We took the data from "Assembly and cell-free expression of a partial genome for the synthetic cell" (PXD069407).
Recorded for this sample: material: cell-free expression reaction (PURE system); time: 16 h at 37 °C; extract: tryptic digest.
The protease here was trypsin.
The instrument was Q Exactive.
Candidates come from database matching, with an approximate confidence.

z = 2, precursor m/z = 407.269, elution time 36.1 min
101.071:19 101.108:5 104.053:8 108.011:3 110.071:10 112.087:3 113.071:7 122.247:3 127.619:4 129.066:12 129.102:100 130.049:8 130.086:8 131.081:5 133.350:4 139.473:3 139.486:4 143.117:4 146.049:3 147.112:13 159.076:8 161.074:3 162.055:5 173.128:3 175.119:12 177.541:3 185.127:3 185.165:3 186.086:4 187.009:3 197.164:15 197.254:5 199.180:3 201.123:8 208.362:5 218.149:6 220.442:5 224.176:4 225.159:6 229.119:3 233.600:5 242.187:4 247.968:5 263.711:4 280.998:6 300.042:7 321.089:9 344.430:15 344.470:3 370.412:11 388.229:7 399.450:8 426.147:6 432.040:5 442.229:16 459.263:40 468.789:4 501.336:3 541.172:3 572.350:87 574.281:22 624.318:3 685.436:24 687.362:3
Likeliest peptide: KLIAVNR 0.98
Share of listed intensity explained: 30%; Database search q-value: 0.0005; Source protein: Small ribosomal subunit protein uS5 (rpsE, P0A7W3); Position in protein: 14-20; Observed mass: 812.523 Da; Order not fixed by the main ion series: V5-N6
Assigned peaks:
- y5, 572.350
- y4, 459.263
- y6, 685.436
- y1, 175.119
- y3, 388.229
- b2-NH3, 225.159
- a1, 101.108
- b2-H2O, 224.176
- b2, 242.187
- immonium R-NH3, 112.087